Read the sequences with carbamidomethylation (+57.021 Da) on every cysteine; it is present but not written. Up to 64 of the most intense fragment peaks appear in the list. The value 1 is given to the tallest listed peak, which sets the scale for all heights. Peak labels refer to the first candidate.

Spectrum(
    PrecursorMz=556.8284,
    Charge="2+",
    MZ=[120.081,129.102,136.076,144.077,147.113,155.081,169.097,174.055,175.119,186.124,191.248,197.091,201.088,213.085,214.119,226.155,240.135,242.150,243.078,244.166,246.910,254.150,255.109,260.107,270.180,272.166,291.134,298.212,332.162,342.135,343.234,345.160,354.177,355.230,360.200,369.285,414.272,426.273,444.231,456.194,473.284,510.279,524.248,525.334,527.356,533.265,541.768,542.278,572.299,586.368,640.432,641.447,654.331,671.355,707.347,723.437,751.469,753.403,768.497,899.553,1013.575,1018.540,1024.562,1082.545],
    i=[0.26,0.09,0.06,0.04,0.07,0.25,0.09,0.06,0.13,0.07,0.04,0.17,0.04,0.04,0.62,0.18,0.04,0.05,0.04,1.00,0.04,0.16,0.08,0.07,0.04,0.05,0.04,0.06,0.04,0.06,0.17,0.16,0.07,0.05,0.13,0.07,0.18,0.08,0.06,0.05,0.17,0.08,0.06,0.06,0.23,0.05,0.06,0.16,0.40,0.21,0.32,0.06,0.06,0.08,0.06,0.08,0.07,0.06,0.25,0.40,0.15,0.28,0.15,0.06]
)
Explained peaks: 147.113 y1 | 244.166 y2 | 343.234 y3 | 414.272 y4 | 527.356 y5 | 768.497 y7 | 1013.575 y9 | 214.119 b2 | 345.160 b3 | 129.102 y1-18 | 226.155 y2-18 | 751.469 y7-17 | 197.091 b2-17 | 456.194 b4-17 | 753.403 b7-17 | 186.124 a2 | 242.150 int. QL | 260.107 int. MQ | 298.212 int. LIA | 426.273 int. QLIA
Call: VNMQLIAVPK
Match probability: 99%
PTMs: none
Formula: C50H89N13O13S
Calculated monoisotopic mass: 1111.6424 Da
Bonds covered: 8 of 9
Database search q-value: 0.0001
Protein: Xaa-Pro aminopeptidase ApepP isoform X1 (LOC113508972, A0A7E5X445)
Organism: Trichoplusia ni
Neutral mass: 1111.642 Da
Order taken from the database: Q4-L5

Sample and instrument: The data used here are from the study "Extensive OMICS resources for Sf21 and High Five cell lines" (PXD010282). The study covers Spodoptera frugiperda and Trichoplusia ni. The sample: strain: High Five; material: cells; extract: tryptic peptides, high pH reversed-phase prefractionated; method: MaxQuant Andromeda peak list, HCD FTMS. Digestion: trypsin. Where isotope peaks gave a fragment's charge, it was converted to its singly charged m/z.